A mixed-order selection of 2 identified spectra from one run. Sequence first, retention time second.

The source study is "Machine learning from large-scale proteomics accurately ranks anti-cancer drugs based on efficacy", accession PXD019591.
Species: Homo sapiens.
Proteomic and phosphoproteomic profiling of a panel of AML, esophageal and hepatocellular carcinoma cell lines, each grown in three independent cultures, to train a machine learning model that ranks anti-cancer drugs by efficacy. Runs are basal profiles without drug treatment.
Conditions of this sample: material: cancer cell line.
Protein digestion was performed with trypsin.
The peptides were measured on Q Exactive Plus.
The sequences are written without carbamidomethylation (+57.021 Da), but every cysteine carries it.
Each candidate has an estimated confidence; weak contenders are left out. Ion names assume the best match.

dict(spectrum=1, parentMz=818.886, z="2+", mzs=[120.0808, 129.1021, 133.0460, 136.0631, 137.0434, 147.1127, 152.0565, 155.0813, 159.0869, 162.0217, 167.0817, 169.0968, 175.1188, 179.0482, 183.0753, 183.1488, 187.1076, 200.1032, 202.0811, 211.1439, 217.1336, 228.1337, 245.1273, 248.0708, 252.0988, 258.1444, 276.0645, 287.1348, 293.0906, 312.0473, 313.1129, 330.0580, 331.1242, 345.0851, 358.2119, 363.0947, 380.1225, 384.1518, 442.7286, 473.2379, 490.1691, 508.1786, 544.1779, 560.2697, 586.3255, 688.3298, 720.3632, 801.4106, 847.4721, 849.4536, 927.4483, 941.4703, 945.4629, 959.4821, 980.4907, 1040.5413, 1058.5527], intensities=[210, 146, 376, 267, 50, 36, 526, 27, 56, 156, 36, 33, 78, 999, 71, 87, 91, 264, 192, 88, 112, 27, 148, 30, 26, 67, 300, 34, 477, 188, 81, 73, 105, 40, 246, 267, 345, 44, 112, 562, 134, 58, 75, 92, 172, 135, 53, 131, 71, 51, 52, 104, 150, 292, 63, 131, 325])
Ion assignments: {"y1": 179.05, "PFLD internal": 473.24, "y2": 293.09, "y3": 380.12, "b10": 1058.55, "y2-NH3": 276.06, "b9": 959.48, "y3-NH3": 363.09, "AQ internal": 200.10, "b3": 358.21, "imm. F": 120.08, "SN internal": 202.08, "b5": 586.33, "PF internal": 245.13, "PFLDSQ internal": 688.33, "y4-H2O": 490.17, "b7": 801.41, "b10-H2O": 1040.54, "PF-CO internal": 217.13, "DSQ internal": 331.12, "b9-H2O": 941.47, "PFLDS internal": 560.27, "b2": 211.14, "a2": 183.15, "DSQ-H2O internal": 313.11, "TGV internal": 258.14, "y4": 508.18, "QTG internal": 287.13, "GVA internal": 228.13}
Peptide: LPFLDSQTGVAQSNC
Est. probability: 0.98
Also possible: none
RT: 59.7 min

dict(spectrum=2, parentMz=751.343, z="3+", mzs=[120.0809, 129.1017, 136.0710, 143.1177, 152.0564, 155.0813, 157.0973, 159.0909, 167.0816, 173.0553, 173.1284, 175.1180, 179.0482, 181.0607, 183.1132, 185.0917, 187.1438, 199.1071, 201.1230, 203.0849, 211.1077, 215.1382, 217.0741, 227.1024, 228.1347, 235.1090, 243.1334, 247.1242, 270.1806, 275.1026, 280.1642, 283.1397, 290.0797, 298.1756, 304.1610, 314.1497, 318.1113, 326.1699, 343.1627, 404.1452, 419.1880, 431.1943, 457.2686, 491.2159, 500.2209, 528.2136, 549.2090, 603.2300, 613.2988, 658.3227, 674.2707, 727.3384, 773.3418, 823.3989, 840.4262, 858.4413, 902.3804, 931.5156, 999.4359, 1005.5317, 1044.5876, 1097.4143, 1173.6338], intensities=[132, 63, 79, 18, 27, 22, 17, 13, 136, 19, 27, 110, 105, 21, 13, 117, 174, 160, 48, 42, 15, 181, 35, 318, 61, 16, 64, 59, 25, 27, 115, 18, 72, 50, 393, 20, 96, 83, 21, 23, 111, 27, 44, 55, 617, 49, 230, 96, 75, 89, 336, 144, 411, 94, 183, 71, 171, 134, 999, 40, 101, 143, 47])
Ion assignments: {"y9-H3PO4": 999.44, "y9-H3PO4++": 500.22, "y7-H3PO4": 773.34, "y2": 304.16, "y6-H3PO4": 674.27, "PE internal": 227.10, "y9++": 549.21, "b8-H2O": 840.43, "y8-H3PO4": 902.38, "PE-CO internal": 199.11, "b7-H2O": 727.34, "y9": 1097.41, "PS-H2O internal": 167.08, "PS internal": 185.09, "SLP-H2O internal": 280.16, "y3": 419.19, "y1": 175.12, "b3": 318.11, "y5-H3PO4": 603.23, "b6": 658.32, "PEV internal": 326.17, "b8": 858.44, "LN internal": 228.13, "SLP internal": 298.18, "b5-NH3": 528.21, "LS internal": 201.12, "b2": 203.08, "b4": 431.19, "LS-CO internal": 173.13, "DLN internal": 343.16, "PS-CO internal": 157.10, "LS-H2O internal": 183.11}
Peptide: MADLNLSLPSIPEVAS[Phospho]DDER
Est. probability: 0.99
Also possible: none
RT: 69.4 min